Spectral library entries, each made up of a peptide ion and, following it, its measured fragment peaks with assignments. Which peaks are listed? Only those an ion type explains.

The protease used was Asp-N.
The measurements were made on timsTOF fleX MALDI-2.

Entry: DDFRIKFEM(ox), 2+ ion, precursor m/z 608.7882
452.737	13	b7-H2O²⁺
506.232	20	a4
517.208	18	b4-NH3
526.258	14	b8²⁺
534.233	100	b4
647.308	24	b5
775.406	72	b6
894.481	53	a7
922.470	18	b7
1051.516	28	b8
Chance of being right: 98%